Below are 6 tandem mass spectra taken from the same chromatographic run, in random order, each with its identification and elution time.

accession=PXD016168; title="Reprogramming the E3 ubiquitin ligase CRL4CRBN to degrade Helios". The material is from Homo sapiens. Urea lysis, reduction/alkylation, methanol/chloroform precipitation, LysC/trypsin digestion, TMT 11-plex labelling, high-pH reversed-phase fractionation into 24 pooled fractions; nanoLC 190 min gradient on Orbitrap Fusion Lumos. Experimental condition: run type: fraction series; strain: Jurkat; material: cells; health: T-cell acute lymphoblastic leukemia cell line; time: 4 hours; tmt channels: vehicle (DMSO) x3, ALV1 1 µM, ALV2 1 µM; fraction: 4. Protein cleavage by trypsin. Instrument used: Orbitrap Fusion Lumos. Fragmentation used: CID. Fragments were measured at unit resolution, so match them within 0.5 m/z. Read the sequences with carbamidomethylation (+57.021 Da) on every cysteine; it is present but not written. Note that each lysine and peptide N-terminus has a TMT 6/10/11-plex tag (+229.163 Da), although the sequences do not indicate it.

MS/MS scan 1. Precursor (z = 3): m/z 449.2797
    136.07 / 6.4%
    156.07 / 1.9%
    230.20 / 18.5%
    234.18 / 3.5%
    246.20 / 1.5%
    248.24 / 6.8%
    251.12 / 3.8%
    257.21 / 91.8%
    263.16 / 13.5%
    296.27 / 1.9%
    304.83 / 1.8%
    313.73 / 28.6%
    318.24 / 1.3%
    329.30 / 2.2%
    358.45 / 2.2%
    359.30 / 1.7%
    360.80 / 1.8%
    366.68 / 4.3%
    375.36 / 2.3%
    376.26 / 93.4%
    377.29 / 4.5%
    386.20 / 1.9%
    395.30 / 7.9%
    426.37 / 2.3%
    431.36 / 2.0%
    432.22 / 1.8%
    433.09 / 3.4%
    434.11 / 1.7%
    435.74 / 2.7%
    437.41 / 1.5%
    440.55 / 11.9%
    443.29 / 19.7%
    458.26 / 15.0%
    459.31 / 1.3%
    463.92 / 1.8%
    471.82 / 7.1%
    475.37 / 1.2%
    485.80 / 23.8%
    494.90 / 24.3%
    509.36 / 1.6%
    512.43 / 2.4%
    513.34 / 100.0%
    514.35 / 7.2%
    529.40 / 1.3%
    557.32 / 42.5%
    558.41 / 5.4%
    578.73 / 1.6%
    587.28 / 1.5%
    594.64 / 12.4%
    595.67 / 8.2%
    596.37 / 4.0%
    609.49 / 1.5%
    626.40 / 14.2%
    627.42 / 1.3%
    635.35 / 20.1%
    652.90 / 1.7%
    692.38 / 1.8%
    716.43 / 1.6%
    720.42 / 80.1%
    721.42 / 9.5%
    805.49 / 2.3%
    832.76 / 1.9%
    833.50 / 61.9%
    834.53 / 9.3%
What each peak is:
| m/z | ion |
|---|---|
| 376.26 | y1 +K |
| 513.34 | y2 +H |
| 257.21 | y2++ |
| 626.40 | y3 +L |
| 313.73 | y3++ |
| 395.30 | y4++ +Y |
| 329.30 | b1 +V |
| 458.26 | b2 +E |
| 557.32 | b3 +V |
| 720.42 | b4 +Y |
| 833.50 | b5 +L |
| 485.80 | b6++ +H |
| 443.29 | precursor-H2O+++ |
| 136.07 | imm. Y |
| 377.29 | y1 13C |
| 459.31 | b2 13C |
| 514.35 | y2 13C |
| 558.41 | b3 13C |
| 627.42 | y3 13C |
| 721.42 | b4 13C |
| 834.53 | b5 13C |
Potential peptides:
* VEVYLHK: almost certain
Recorded at 59.2 min

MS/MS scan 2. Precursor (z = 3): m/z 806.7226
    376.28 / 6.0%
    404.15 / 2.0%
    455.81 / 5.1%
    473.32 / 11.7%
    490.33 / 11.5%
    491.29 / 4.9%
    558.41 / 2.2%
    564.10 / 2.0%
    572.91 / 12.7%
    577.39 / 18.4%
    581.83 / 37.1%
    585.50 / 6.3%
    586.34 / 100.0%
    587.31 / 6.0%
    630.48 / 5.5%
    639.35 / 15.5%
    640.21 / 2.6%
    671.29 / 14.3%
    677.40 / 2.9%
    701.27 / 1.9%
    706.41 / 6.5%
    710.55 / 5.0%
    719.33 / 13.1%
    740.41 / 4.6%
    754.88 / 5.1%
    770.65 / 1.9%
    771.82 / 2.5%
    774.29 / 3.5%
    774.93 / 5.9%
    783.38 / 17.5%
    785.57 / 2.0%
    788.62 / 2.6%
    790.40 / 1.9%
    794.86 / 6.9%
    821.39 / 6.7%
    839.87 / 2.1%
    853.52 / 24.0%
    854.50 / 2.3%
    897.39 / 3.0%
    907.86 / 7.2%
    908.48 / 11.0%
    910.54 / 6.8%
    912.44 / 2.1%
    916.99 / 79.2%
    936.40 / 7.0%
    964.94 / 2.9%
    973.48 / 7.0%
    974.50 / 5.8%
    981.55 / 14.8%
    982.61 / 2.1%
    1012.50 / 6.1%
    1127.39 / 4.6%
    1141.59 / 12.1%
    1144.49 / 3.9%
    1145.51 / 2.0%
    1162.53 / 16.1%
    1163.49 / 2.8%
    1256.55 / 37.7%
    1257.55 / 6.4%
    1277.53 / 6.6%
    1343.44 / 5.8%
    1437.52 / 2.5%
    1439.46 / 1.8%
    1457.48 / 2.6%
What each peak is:
| m/z | ion |
|---|---|
| 376.28 | y1 +K |
| 490.33 | y2 +N |
| 577.39 | y3 +S |
| 706.41 | y4 +E |
| 821.39 | y5 +D |
| 936.40 | y6 +D |
| 1162.53 | y8 +PE |
| 581.83 | y8++ |
| 1277.53 | y9 +D |
| 639.35 | y9++ |
| 1437.52 | y10 +C |
| 719.33 | y10++ |
| 754.88 | y11++ +A |
| 783.38 | y12++ +G |
| 839.87 | y13++ +L |
| 916.99 | y15++ +PG |
| 973.48 | y16++ +I |
| 586.34 | b3 +NEI |
| 740.41 | b5 +PG |
| 853.52 | b6 +L |
| 910.54 | b7 +G |
| 981.55 | b8 +A |
| 1141.59 | b9 +C |
| 1256.55 | b10 +D |
| 677.40 | b11++ +P |
| 1144.49 | y8-H2O |
| 912.44 | b15-H2O++ |
| 558.41 | a3 |
| 473.32 | b2 or y2-NH3 |
| 491.29 | y2 13C |
| 587.31 | b3 13C |
| 854.50 | b6 13C |
| 982.61 | b8 13C |
| 1163.49 | y8 13C |
| 1257.55 | b10 13C |
Potential peptides:
* NEIPGLGACDPEDDESNK: almost certain
Recorded at 75.2 min

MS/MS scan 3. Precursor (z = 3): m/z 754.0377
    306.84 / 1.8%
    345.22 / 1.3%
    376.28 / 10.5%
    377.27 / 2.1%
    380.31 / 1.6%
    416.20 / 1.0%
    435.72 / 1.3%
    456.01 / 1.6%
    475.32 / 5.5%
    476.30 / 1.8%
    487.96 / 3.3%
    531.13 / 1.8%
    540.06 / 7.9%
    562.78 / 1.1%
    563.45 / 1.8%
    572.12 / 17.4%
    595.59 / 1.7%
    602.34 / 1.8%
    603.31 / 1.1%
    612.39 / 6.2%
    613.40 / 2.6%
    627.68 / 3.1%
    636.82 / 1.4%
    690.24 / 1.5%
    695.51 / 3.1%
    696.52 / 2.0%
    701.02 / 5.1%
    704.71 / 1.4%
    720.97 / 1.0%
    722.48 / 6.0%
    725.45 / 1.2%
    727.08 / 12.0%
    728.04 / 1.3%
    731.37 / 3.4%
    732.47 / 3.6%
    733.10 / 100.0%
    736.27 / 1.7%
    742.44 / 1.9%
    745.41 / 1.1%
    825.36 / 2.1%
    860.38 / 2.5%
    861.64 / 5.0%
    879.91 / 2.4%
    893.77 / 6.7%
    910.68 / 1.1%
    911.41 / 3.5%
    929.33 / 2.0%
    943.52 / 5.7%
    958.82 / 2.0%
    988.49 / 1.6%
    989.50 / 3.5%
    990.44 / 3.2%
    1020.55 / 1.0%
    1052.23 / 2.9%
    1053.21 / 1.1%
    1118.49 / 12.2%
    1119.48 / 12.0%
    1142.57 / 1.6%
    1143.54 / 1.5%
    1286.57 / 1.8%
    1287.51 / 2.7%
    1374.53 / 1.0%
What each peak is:
| m/z | ion |
|---|---|
| 376.28 | y1 +K |
| 475.32 | y2 +V |
| 612.39 | y3 +H |
| 487.96 | y6++ +SQM(ox) |
| 572.12 | y8++ +PA |
| 701.02 | y10++ +EE |
| 731.37 | b4 |
| 860.38 | b5 +E |
| 989.50 | b6 +E |
| 1118.49 | b7 +E |
| 1286.57 | b9 +PA |
| 377.27 | y1 13C |
| 476.30 | y2 13C |
| 613.40 | y3 13C |
Potential peptides:
* DAWEEEEPASQM(ox)HVK: almost certain
Recorded at 37.2 min

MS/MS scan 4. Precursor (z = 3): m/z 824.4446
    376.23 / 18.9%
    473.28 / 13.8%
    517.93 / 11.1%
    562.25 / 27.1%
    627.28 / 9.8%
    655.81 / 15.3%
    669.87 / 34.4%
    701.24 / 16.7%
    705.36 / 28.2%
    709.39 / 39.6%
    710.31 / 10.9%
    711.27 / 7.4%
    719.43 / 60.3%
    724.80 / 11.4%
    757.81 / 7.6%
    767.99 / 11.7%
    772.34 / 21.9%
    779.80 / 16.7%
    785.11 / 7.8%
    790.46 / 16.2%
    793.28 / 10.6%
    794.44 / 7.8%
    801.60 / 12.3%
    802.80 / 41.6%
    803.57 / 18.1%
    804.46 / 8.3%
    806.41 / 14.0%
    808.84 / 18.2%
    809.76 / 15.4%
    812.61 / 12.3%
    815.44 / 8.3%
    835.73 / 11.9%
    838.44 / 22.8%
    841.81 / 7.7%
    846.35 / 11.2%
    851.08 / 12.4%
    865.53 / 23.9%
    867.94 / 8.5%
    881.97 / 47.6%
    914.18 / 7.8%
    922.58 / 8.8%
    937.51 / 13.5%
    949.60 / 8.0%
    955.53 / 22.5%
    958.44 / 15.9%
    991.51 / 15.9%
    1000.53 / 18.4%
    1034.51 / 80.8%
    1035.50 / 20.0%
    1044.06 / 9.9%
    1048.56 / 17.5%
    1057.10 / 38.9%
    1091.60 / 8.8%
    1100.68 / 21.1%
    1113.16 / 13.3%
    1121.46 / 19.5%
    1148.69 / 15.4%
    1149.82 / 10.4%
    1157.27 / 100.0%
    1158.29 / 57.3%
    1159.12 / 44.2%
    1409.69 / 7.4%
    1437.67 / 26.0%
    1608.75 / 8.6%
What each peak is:
| m/z | ion |
|---|---|
| 376.23 | y1 +K |
| 562.25 | y2 +W |
| 709.39 | y3 +F |
| 838.44 | y4 +E |
| 937.51 | y5 +V |
| 1034.51 | y6 +P |
| 517.93 | y6++ |
| 1608.75 | y12 |
| 1057.10 | y16++ |
| 669.87 | b10++ |
| 1437.67 | b11 +V |
| 719.43 | b11++ |
| 767.99 | b12++ +P |
| 881.97 | b14++ +VE |
| 955.53 | b15++ +F |
| 846.35 | b5-NH3 |
| 1000.53 | b7-NH3 |
| 1409.69 | a11 |
| 808.84 | b13-NH3++ or b13-H2O++ |
| 710.31 | y3 13C |
| 1035.50 | y6 13C |
Potential peptides:
* EFNSRPGTGYVPVEFWK: almost certain
Recorded at 156.6 min

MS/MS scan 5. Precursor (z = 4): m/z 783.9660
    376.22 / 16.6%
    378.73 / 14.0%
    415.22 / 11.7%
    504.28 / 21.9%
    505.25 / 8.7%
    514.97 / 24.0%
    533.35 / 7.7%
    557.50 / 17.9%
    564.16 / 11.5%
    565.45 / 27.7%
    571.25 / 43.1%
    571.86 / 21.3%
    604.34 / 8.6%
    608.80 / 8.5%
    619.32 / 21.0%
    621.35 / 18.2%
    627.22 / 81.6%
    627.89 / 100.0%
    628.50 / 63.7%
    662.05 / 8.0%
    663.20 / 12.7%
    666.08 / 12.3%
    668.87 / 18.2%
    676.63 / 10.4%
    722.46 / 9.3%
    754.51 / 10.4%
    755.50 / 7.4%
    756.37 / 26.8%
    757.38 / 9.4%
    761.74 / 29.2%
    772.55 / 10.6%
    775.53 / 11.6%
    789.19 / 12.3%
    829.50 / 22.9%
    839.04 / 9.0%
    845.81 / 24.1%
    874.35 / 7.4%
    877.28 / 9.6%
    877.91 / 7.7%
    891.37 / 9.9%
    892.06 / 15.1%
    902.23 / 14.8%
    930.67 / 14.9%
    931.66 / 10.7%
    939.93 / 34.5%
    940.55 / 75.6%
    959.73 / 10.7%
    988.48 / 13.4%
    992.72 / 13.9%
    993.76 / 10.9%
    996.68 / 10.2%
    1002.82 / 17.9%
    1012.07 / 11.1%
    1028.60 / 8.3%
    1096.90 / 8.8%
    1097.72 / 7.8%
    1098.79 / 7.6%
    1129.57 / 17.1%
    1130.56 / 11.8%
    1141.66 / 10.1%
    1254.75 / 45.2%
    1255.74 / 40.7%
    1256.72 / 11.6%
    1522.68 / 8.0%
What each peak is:
| m/z | ion |
|---|---|
| 376.22 | y1 +K |
| 504.28 | y2 +Q |
| 619.32 | y3 +D |
| 756.37 | y4 +H |
| 378.73 | y4++ |
| 1129.57 | y7 +PYL |
| 565.45 | y7++ |
| 608.80 | y8++ +S |
| 722.46 | y10++ +LN |
| 891.37 | y13++ +PQL |
| 939.93 | y14++ +P |
| 627.22 | y14+++ |
| 996.68 | y15++ +L |
| 1096.90 | y17++ +SI |
| 1028.60 | b6 |
| 514.97 | b6++ |
| 1141.66 | b7 +I |
| 571.25 | b7++ |
| 1254.75 | b8 +L |
| 627.89 | b8++ |
| 676.63 | b9++ +P |
| 789.19 | b11++ +PQ |
| 845.81 | b12++ +L |
| 902.23 | b13++ +L |
| 1002.82 | b15++ +NS |
| 839.04 | b19+++ |
| 877.28 | b20+++ +D |
| 505.25 | y2 13C |
| 757.38 | y4 13C |
| 1130.56 | y7 13C |
| 1255.74 | b8 13C |
Potential peptides:
* VKPTGSILPPQLLNSPYLHDQK: almost certain
Recorded at 159.7 min

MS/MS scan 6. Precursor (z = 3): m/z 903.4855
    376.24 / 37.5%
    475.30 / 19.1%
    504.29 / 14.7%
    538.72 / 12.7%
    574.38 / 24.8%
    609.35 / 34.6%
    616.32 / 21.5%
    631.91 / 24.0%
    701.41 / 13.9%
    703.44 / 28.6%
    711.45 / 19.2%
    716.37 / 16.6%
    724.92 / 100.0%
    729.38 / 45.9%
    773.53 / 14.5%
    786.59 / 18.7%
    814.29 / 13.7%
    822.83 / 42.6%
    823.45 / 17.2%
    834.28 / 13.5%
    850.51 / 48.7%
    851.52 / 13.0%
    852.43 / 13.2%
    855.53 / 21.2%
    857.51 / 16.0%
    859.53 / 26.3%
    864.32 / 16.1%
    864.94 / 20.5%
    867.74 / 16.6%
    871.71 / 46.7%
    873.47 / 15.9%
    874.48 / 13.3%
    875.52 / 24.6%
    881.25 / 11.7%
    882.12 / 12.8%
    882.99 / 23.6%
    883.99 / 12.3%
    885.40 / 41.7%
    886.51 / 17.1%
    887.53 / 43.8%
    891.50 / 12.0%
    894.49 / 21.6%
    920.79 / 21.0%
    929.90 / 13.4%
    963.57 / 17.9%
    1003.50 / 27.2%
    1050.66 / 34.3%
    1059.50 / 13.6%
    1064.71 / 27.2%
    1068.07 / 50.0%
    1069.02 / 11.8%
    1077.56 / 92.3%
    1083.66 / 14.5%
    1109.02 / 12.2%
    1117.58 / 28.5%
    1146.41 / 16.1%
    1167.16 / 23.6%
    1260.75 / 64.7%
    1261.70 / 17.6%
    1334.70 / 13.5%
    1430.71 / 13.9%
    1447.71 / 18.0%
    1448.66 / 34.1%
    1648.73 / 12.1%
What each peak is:
| m/z | ion |
|---|---|
| 376.24 | y1 +K |
| 475.30 | y2 +V |
| 574.38 | y3 +V |
| 703.44 | y4 +E |
| 850.51 | y5 +F |
| 963.57 | y6 +L |
| 1064.71 | y7 +T |
| 1260.75 | y9 +PV |
| 1050.66 | y17++ |
| 609.35 | b4 |
| 834.28 | b6 +PQ |
| 538.72 | b8++ +QN |
| 631.91 | b10++ +GE |
| 1448.66 | b12 +GE |
| 724.92 | b12++ |
| 773.53 | b13++ +P |
| 822.83 | b14++ +V |
| 873.47 | b15++ +T |
| 929.90 | b16++ +L |
| 1003.50 | b17++ +F |
| 1068.07 | b18++ +E |
| 1117.58 | b19++ +V |
| 1167.16 | b20++ +V |
| 1109.02 | b19-NH3++ or b19-H2O++ |
| 851.52 | y5 13C |
| 1261.70 | y9 13C |
Potential peptides:
* ANGHPQQNGEGEPVTLFEVVK: almost certain
Recorded at 121.6 min